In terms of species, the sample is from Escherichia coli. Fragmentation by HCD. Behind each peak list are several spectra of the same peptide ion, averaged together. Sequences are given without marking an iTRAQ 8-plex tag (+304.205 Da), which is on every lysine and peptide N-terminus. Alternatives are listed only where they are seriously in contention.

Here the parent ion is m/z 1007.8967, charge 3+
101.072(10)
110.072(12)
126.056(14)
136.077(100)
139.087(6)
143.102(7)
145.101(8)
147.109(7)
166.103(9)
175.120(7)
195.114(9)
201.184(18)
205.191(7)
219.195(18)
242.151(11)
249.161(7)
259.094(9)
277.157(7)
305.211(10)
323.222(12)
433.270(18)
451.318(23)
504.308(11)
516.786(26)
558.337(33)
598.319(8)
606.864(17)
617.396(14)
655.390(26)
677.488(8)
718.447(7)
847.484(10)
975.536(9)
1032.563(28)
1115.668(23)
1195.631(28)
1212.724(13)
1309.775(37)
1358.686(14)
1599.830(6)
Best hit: QALTEQGYYLQLPPPPEDLLK
How sure: high, 99%
Not ruled out: none
PTMs: only the fixed ones | Molecular formula: C126[13C]14H221N31[15N]2O40 | Calculated mass: 3020.6684 Da | Share of listed intensity explained: 74% | Backbone bonds with an ion: 15 of 20 | Protein's organism: Escherichia coli | Stretches of unproven order: L10-Q11, P15-D18
Marked peaks: 101.072 = imm Q, 136.077 = imm Y, 195.114 = internal PP, 242.151 = internal LQ, 249.161 = internal YL-28, 277.157 = internal YL, 305.211 = whole tag, 433.270 = b1, 451.318 = y1, 504.308 = b2, 558.337 = y7(2+), 606.864 = y8(2+), 617.396 = b3, 655.390 = y9(2+), 677.488 = y3, 718.447 = b4, 847.484 = b5, 975.536 = b6, 1032.563 = b7, 1115.668 = y7, 1195.631 = b8, 1212.724 = y8, 1309.775 = y9, 1358.686 = b9, 1599.830 = b11